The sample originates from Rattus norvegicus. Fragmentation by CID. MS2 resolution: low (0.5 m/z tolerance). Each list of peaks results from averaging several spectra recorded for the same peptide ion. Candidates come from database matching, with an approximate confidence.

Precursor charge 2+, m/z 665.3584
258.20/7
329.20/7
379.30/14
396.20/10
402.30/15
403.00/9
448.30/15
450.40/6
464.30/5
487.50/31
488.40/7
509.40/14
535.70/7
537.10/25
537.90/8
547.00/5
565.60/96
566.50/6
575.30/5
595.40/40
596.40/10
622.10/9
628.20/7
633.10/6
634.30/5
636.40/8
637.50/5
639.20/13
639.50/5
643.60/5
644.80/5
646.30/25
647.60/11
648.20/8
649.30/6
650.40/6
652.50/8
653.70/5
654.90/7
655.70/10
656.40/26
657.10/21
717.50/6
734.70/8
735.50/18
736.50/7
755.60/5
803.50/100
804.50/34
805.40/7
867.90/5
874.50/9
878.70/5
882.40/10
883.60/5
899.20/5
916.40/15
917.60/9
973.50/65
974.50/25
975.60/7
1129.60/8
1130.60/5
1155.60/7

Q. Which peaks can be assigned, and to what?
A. 448.30 = y3, 595.40 = y4, 803.50 = y6, 402.30 = y6^2, 916.40 = y7, 973.50 = y8, 487.50 = y8^2, 537.10 = y9^2, 1129.60 = y10, 565.60 = y10^2, 622.10 = y11^2, 258.20 = b3, 735.50 = b8, 882.40 = b9, 1155.60 = b11, 396.20 = b5-H2O, 509.40 = b6-H2O, 717.50 = b8-H2O, 329.20 = a4, 636.40 = a7, 656.40 = prec-H2O^2, 596.40 = y4 13C, 736.50 = b8 13C, 804.50 = y6 13C, 883.60 = b9 13C, 917.60 = y7 13C, 974.50 = y8 13C, 1130.60 = y10 13C

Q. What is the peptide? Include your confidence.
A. SLGVGLHAFC[+57.0215]IR
Estimated probability: 99%

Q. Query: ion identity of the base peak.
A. The annotation at m/z 803.50 is y6, which stands for the last 6 residues (HAFCIR), charge 1+.

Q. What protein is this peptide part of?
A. Solute carrier organic anion transporter family member 1A4 (Slco1a4, O35913), residues 544 to 555.